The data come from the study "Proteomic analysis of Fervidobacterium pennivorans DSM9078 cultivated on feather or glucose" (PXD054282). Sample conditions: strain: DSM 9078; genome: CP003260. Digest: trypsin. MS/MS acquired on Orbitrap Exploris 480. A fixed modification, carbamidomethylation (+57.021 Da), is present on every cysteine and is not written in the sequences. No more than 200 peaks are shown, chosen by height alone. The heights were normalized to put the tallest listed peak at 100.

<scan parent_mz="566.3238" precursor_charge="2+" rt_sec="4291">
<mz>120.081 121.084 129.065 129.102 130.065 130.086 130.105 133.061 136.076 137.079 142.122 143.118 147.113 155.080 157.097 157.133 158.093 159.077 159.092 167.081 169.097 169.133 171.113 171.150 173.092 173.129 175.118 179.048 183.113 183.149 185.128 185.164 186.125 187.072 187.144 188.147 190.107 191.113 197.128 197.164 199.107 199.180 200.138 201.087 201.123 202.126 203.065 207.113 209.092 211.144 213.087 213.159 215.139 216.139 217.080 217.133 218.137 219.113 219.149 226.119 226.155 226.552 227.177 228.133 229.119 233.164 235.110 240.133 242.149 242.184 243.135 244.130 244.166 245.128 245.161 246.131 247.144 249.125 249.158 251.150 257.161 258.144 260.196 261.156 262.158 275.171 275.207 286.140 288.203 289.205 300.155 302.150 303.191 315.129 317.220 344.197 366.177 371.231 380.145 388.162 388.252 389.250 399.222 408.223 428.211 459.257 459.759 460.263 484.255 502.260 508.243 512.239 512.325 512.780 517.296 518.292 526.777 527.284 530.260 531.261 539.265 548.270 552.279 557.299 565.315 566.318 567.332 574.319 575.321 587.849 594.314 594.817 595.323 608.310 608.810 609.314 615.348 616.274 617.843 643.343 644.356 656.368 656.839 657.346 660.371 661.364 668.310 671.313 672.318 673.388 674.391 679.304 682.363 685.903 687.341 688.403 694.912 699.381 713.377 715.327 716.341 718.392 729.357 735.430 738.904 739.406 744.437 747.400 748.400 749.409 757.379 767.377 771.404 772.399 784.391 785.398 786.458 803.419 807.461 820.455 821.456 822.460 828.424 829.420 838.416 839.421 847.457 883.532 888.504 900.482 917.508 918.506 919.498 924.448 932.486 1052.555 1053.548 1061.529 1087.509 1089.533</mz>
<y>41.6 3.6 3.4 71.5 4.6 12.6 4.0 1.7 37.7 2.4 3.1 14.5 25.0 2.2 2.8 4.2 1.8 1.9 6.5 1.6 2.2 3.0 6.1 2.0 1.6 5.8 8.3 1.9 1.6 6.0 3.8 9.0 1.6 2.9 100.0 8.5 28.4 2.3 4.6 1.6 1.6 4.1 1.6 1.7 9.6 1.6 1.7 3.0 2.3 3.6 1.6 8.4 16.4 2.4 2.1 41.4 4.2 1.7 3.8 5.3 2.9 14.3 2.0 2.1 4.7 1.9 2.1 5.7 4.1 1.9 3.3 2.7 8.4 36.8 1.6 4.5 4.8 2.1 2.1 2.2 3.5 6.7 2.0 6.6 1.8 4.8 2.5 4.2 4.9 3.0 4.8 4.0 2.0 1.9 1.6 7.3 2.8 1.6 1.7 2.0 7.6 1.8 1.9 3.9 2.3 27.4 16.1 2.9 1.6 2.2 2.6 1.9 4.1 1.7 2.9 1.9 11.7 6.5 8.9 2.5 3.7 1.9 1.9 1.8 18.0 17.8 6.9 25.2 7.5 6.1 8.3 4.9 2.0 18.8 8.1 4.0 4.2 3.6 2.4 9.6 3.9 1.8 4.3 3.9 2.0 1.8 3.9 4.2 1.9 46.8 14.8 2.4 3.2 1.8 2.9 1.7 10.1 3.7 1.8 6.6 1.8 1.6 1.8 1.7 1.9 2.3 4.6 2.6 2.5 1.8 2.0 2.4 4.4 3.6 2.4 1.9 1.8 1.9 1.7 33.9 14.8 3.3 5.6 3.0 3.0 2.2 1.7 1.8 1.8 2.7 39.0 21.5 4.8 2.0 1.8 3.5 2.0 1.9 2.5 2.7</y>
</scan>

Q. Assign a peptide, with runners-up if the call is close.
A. TIPFVGELQK (99%)

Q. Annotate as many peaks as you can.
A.
120.081,F immonium
121.084,F immonium 13C
129.102,y1-H2O
130.086,y1-NH3
130.105,y1-H2O 13C
147.113,y1
187.144,a2
188.147,a2 13C
197.128,b2-H2O
215.139,b2
257.161,y2-H2O
258.144,y2-NH3
275.171,y2
286.140,internal VGE
300.155,internal GEL
344.197,internal PFV
371.231,y3-NH3
388.252,y3
399.222,internal VGEL
428.211,internal GELQ
459.257,b4
460.263,b4 13C
517.296,y4
530.260,internal PFVGE
531.261,internal PFVGE 13C
566.318,precursor++
574.319,y5
575.321,y5 13C
615.348,b6
643.343,internal PFVGEL
673.388,y6
674.391,y6 13C
820.455,y7
821.456,y7 13C
822.460,y7 13C2
900.482,y8-NH3
917.508,y8
918.506,y8 13C

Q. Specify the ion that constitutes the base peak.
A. Peak m/z 187.144 -> a2: the first 2 residues (TI), charge 1+, minus CO.

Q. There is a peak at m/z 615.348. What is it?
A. The signal at m/z 615.348 is annotated b6: the first 6 residues (TIPFVG), charge 1+.

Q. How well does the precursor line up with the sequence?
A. The calculated m/z equals 566.3241; accordingly, the error equals -0.5 ppm.